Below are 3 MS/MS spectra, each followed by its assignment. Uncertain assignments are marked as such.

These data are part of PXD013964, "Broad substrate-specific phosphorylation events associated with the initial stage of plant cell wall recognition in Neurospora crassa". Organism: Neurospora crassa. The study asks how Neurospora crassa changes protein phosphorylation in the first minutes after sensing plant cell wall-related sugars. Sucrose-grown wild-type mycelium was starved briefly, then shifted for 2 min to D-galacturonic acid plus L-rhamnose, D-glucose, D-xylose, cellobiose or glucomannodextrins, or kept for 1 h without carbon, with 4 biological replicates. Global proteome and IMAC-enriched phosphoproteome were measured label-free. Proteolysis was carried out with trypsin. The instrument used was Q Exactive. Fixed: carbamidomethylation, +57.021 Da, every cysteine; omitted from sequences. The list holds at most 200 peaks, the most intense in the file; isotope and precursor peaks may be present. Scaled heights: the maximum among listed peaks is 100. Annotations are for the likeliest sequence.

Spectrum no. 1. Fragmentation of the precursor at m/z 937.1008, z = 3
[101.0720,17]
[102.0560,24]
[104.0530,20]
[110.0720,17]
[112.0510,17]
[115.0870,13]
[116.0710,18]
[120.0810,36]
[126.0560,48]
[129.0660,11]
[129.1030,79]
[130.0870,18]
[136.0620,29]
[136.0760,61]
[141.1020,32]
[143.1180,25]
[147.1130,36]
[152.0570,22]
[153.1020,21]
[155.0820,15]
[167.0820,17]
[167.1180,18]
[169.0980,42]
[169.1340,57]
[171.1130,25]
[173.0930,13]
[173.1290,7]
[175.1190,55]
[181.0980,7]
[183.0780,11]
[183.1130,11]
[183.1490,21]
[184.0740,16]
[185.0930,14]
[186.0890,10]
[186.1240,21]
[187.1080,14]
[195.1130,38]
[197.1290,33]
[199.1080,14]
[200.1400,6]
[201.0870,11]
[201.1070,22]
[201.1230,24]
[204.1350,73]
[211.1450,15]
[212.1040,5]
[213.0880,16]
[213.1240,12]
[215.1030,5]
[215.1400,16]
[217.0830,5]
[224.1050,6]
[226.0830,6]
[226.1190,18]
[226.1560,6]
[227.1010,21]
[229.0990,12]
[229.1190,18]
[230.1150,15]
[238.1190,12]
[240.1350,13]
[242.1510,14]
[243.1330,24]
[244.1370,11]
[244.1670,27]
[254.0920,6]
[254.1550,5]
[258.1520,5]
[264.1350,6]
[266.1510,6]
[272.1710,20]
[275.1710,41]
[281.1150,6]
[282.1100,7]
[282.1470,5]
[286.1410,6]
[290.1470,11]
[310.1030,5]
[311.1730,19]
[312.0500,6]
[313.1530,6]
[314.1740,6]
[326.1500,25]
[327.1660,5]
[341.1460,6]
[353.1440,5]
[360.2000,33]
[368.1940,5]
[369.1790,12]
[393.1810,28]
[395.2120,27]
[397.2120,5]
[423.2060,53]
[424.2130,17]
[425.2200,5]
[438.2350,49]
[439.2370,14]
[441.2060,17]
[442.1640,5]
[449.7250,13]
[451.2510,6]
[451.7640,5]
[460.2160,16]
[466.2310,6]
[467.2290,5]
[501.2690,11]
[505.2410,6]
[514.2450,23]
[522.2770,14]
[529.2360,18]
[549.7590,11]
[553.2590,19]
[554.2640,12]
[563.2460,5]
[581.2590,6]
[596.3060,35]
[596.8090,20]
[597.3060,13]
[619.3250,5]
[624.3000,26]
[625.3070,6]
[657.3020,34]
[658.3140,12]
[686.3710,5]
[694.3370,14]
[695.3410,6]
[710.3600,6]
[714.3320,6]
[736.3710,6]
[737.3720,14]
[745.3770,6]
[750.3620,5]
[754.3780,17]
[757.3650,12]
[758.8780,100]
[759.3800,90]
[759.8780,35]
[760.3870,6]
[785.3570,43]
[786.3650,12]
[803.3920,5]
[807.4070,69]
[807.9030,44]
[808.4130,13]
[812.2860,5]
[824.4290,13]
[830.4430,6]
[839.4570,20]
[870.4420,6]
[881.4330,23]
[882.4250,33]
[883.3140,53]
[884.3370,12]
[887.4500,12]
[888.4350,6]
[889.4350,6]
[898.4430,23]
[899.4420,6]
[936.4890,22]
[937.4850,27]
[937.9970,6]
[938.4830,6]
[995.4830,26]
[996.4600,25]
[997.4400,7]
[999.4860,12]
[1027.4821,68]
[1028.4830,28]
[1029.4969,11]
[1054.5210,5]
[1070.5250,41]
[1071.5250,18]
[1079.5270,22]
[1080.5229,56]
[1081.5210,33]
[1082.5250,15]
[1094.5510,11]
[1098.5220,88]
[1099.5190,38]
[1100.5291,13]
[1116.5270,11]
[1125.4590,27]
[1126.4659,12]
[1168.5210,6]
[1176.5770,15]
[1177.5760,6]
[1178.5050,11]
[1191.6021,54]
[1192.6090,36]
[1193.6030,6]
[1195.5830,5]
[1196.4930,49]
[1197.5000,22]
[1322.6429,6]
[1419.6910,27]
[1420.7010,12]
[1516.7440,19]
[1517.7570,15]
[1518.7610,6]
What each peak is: 101.0720 [imm. Q], 102.0560 [imm. E], 104.0530 [imm. M], 129.0660 [int. GA], 129.1030 [y1-H2O], 130.0870 [y1-NH3], 136.0760 [imm. Y], 141.1020 [int. AP-CO], 147.1130 [y1], 167.1180 [int. PP-CO], 169.0980 [int. AP], 169.1340 [int. PV-CO], 173.0930 [int. EA-CO], 173.1290 [int. SL-CO], 183.0780 [int. EA-H2O], 183.1130 [int. SL-H2O], 186.0890 [int. QG], 186.1240 [y2-H2O], 187.1080 [y2-NH3], 195.1130 [int. PP], 197.1290 [int. PV], 201.0870 [int. EA], 201.1070 [int. PM-CO], 201.1230 [int. SL], 204.1350 [y2], 215.1400 [int. IE-CO], 217.0830 [int. SE], 229.0990 [int. PM], 242.1510 [int. GAI], 243.1330 [int. IE], 266.1510 [int. APP], 275.1710 [y3], 311.1730 [int. PVN], 314.1740 [int. AIE], 368.1940 [int. PVNG], 393.1810 [b8-H3PO4++], 423.2060 [int. PPPM], 424.2130 [int. PPPM isotope], 425.2200 [int. PMPV], 438.2350 [y4], 439.2370 [y4 isotope], 442.1640 [b8++], 449.7250 [b9-H3PO4++], 460.2160 [b4], 514.2450 [b10-H3PO4++], 522.2770 [int. PPMPV], 529.2360 [b5-H3PO4], 549.7590 [b11-H3PO4++], 553.2590 [y5], 554.2640 [y5 isotope], 596.3060 [y12++], 596.8090 [y12++ isotope], 597.3060 [y12++ 2nd isotope], 619.3250 [int. PPPMPV], 624.3000 [y6], 625.3070 [y6 isotope], 657.3020 [b6-H3PO4], 710.3600 [y14++], 737.3720 [y7], 750.3620 [y15-NH3++], 758.8780 [y15++], 759.3800 [y15++ isotope], 759.8780 [y15++ 2nd isotope], 785.3570 [b8-H3PO4], 786.3650 [b8-H3PO4 isotope], 807.4070 [y16++], 807.9030 [y16++ isotope], 812.2860 [b7], 824.4290 [y8], 881.4330 [y9], 898.4430 [b9-H3PO4], 899.4420 [b9-H3PO4 isotope], 995.4830 [y10], 1027.4821 [b10-H3PO4], 1028.4830 [b10-H3PO4 isotope], 1094.5510 [y11], 1098.5220 [b11-H3PO4], 1099.5190 [b11-H3PO4 isotope], 1100.5291 [b11-H3PO4 2nd isotope], 1125.4590 [b10], 1126.4659 [b10 isotope], 1191.6021 [y12], 1192.6090 [y12 isotope], 1193.6030 [y12 2nd isotope], 1195.5830 [b12-H3PO4], 1196.4930 [b11], 1197.5000 [b11 isotope], 1322.6429 [y13], 1419.6910 [y14], 1420.7010 [y14 isotope], 1516.7440 [y15], 1517.7570 [y15 isotope], 1518.7610 [y15 2nd isotope]
Proposed sequence: SRSES[+79.9663]QGAIEAPPPMPVNGSLADYAGK
Posterior probability: 0.85
Alternatives: SRS[+79.9663]ESQGAIEAPPPMPVNGSLADYAGK, probability 0.05; S[+79.9663]RSESQGAIEAPPPMPVNGSLADYAGK, probability 0.05
Positional isomers that this scan does not fully resolve.
Formula: C116H186N33O44PS
Matched intensity: 60%
Protein's organism: Neurospora crassa

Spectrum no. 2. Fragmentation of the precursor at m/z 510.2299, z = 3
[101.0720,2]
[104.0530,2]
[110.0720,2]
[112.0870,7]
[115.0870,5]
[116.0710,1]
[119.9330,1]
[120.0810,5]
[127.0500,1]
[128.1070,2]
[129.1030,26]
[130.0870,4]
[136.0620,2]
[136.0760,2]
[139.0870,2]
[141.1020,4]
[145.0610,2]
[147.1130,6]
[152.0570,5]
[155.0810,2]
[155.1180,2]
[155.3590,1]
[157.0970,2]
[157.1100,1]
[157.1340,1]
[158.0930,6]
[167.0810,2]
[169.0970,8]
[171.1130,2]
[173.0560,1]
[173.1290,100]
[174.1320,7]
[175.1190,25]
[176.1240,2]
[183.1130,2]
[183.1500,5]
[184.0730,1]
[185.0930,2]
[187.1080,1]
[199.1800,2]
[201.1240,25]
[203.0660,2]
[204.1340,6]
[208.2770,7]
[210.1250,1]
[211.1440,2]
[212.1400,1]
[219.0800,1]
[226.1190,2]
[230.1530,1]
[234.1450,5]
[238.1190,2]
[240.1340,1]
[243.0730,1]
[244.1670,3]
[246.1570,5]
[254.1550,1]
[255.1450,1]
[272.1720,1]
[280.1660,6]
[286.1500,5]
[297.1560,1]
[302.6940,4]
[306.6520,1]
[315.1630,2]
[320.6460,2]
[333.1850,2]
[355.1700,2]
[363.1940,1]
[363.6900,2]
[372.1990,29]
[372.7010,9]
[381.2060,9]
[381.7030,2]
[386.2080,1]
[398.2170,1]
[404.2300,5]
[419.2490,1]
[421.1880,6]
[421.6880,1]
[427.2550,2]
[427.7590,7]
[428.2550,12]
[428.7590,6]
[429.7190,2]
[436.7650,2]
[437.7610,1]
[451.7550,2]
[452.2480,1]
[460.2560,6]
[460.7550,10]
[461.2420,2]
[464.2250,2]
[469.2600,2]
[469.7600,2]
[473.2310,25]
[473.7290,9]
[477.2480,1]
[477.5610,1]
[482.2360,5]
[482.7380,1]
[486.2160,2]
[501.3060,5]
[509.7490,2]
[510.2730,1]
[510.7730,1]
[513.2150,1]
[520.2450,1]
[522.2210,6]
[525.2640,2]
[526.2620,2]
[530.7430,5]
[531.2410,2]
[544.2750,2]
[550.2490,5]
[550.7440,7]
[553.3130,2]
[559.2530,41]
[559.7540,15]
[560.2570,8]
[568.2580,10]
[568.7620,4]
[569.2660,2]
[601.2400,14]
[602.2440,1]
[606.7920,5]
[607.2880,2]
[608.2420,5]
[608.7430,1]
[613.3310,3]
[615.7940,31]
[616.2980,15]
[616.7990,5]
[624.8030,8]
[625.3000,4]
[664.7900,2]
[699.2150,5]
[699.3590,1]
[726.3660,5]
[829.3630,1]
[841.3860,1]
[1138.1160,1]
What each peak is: 112.0870 [imm. R-NH3], 145.0610 [int. GD-CO], 157.1100 [y1-H2O], 158.0930 [y1-NH3], 171.1130 [int. IG], 173.0560 [int. GD], 173.1290 [a2], 174.1320 [a2 isotope], 175.1190 [y1], 176.1240 [y1 isotope], 183.1130 [b2-H2O], 201.1240 [b2], 203.0660 [int. DS], 246.1570 [y2], 333.1850 [y3], 372.1990 [y8-H3PO4++], 372.7010 [y8-H3PO4++ isotope], 404.2300 [y4], 421.1880 [y8++], 421.6880 [y8++ isotope], 429.7190 [y9-H3PO4++], 473.2310 [y10-H3PO4++], 473.7290 [y10-H3PO4++ isotope], 513.2150 [y10-H2O++], 522.2210 [y10++], 530.7430 [y11-H3PO4++], 531.2410 [y11-H3PO4++ isotope], 559.2530 [y12-H3PO4++], 559.7540 [y12-H3PO4++ isotope], 560.2570 [y12-H3PO4++ 2nd isotope], 608.2420 [y12++], 608.7430 [y12++ isotope], 615.7940 [y13-H3PO4++], 616.2980 [y13-H3PO4++ isotope], 616.7990 [y13-H3PO4++ 2nd isotope], 664.7900 [y13++]
Proposed sequence: SLIGDSDGGRS[+79.9663]ASAR
Posterior probability: 0.95
Formula: C56H98N21O27P
Matched intensity: 55%
Protein's organism: Neurospora crassa

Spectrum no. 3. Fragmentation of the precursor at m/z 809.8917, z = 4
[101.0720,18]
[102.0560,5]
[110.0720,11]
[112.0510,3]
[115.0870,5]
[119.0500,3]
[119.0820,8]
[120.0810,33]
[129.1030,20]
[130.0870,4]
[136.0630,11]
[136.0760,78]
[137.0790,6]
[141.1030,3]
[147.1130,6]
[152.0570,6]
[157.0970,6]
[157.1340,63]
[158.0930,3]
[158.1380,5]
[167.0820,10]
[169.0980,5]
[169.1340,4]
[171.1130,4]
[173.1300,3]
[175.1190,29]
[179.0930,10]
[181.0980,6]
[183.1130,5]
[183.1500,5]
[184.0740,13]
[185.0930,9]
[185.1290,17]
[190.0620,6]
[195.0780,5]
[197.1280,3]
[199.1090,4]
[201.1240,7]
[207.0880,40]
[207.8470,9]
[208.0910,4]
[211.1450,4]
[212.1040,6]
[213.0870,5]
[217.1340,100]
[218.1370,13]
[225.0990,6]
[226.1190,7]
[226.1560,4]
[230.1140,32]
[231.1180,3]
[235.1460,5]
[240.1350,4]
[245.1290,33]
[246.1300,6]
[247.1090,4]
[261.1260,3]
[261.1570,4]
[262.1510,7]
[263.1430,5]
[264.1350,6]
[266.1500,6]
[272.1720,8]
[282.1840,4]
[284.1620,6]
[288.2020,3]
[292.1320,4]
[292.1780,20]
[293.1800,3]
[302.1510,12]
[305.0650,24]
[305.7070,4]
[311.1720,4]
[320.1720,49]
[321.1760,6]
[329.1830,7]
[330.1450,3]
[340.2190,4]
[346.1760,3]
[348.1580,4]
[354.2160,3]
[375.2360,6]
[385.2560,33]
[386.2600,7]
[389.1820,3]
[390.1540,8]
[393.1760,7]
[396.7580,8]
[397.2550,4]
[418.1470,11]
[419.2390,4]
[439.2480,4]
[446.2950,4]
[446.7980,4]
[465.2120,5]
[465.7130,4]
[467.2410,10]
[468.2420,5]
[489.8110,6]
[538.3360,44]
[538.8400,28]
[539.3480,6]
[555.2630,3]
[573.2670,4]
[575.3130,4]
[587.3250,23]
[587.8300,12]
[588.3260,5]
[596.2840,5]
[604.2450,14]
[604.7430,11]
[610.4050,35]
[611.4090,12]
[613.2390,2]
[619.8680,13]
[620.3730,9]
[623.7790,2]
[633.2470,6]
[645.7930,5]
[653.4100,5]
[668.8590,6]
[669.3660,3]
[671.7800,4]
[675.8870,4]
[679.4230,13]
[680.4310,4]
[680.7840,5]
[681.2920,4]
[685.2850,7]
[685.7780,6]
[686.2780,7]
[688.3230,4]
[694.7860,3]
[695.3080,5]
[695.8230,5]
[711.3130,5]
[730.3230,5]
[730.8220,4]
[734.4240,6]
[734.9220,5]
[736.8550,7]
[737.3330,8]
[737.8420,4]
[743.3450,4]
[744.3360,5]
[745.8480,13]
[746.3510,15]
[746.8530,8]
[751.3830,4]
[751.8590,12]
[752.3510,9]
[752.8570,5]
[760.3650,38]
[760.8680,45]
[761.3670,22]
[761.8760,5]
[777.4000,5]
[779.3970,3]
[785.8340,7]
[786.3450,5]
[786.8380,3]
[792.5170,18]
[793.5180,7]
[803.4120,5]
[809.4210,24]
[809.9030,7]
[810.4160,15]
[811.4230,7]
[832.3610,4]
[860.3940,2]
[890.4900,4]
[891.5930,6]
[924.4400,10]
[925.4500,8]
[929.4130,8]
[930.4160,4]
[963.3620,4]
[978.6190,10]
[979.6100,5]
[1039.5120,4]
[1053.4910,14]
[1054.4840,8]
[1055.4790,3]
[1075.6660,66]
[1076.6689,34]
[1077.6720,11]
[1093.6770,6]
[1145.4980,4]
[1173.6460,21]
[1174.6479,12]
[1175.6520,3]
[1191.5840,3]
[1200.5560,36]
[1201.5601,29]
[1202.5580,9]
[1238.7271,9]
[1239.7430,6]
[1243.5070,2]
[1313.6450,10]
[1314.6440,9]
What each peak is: 101.0720 [imm. Q], 102.0560 [imm. E], 120.0810 [imm. F], 136.0760 [imm. Y], 137.0790 [imm. Y isotope], 157.1340 [a2], 158.0930 [y1-NH3], 158.1380 [a2 isotope], 175.1190 [y1], 185.1290 [b2], 266.1500 [int. PSV-H2O], 282.1840 [b3], 284.1620 [int. PSV], 288.2020 [y2], 292.1320 [int. FGS], 302.1510 [int. PFG], 305.7070 [y5++], 311.1720 [int. VTQ-H2O], 329.1830 [int. VTQ], 330.1450 [int. YPS-H2O], 340.2190 [y6-H3PO4++], 348.1580 [int. YPS], 385.2560 [y3], 386.2600 [y3 isotope], 389.1820 [int. QYP], 393.1760 [int. TQY], 396.7580 [y7-H3PO4++], 446.2950 [y8-H3PO4++], 446.7980 [y8-H3PO4++ isotope], 489.8110 [y9-H3PO4++], 538.3360 [y10-H3PO4++], 538.8400 [y10-H3PO4++ isotope], 587.3250 [y10++], 587.8300 [y10++ isotope], 588.3260 [y10++ 2nd isotope], 610.4050 [y5], 611.4090 [y5 isotope], 619.8680 [y11-H3PO4++], 620.3730 [y11-H3PO4++ isotope], 668.8590 [y11++], 669.3660 [y11++ isotope], 679.4230 [y6-H3PO4], 680.4310 [y6-H3PO4 isotope], 734.4240 [y13-H3PO4++], 734.9220 [y13-H3PO4++ isotope], 777.4000 [y6], 792.5170 [y7-H3PO4], 793.5180 [y7-H3PO4 isotope], 890.4900 [y7], 891.5930 [y8-H3PO4], 978.6190 [y9-H3PO4], 1075.6660 [y10-H3PO4], 1076.6689 [y10-H3PO4 isotope], 1077.6720 [y10-H3PO4 2nd isotope], 1173.6460 [y10], 1174.6479 [y10 isotope], 1175.6520 [y10 2nd isotope], 1238.7271 [y11-H3PO4]
Proposed sequence: ALPFGSEDARS[+79.9663]PTYVTQYPSVLS[+79.9663]PKPLR
Posterior probability: 0.45
Alternatives: ALPFGS[+79.9663]EDARSPTYVTQYPSVLS[+79.9663]PKPLR, probability 0.20; ALPFGSEDARSPT[+79.9663]YVTQYPSVLS[+79.9663]PKPLR, probability 0.10; ALPFGSEDARSPTY[+79.9663]VTQYPSVLS[+79.9663]PKPLR, probability 0.10
Positional isomers that this scan does not fully resolve.
Protein's organism: Neurospora crassa